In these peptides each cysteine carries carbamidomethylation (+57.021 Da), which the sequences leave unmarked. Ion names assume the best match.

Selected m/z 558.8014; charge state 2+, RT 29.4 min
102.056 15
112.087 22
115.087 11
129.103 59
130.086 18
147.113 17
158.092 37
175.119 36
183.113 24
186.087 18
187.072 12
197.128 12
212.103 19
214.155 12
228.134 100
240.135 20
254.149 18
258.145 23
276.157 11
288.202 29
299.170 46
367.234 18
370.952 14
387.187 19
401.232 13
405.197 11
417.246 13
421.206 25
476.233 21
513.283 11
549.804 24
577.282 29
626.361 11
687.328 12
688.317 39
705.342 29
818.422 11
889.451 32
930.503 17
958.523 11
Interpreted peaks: [(147.113, "y1 +K"), (276.157, "y2 +E"), (405.197, "y3 +E"), (476.233, "y4 +A"), (577.282, "y5 +T"), (705.342, "y6 +Q"), (818.422, "y7 +I"), (889.451, "y8 +A"), (228.134, "b2 +IN"), (299.170, "b3 +A"), (129.103, "y1-H2O"), (130.086, "y1-NH3"), (258.145, "y2-H2O"), (387.187, "y3-H2O"), (687.328, "y6-H2O"), (688.317, "y6-NH3"), (158.092, "int(NA-CO)"), (186.087, "int(NA)"), (102.056, "immonium E")]
Possible sequences:
#1 INAIQTAEEK (prob. 0.99)
Calculated monoisotopic mass: 1115.5823 Da | Mass error: +5.4 ppm | Cleavages seen: 8 of 9 | Measured neutral mass: 1115.588 Da

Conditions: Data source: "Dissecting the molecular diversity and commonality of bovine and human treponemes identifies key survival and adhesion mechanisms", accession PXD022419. Sample details: material: cell pellet. Proteins were digested with trypsin. Spectrometer: Q Exactive.